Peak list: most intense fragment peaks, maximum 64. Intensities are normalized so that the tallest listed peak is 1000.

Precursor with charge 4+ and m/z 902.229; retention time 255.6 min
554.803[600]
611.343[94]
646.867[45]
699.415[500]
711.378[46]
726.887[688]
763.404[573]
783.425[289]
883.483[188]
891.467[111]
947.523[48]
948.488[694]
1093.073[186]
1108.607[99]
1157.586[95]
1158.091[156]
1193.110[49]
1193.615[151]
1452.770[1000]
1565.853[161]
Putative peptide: HKLAISTLEDLAEGSFQTVIPEIDAIDPAKVER (0.90)
Mods: none
Monoisotopic mass: 3604.8988 Da
Explained intensity: 74%
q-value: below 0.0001
Source protein: 2-oxoglutarate dehydrogenase E1 component (sucA, Q88FA9)
Protein's organism: Pseudomonas putida
Neutral mass: 3604.887 Da
Fragment matches:
- b10 2+, 554.80
- b11 2+, 611.34
- b12 2+, 646.87
- y6, 699.42
- b13 2+, 711.38
- y13 2+, 726.89
- b15 2+, 783.43
- y16 2+, 883.48
- y17 2+, 947.52
- y20 2+, 1093.07
- b10, 1108.61
- y21 2+, 1157.59
- y21 2+ isotope, 1158.09
- y22 2+, 1193.11
- y13, 1452.77
- y14, 1565.85

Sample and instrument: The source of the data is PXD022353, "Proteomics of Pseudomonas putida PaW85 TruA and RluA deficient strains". Species sampled: Pseudomonas putida KT2440. Experimental condition: strain: PaW85 (KT2440 isogenic); material: whole cells; genotype: truA deletion; medium: M9 glucose + casamino acids; time: mid-log phase. Digest: trypsin. Data were collected on LTQ Orbitrap XL.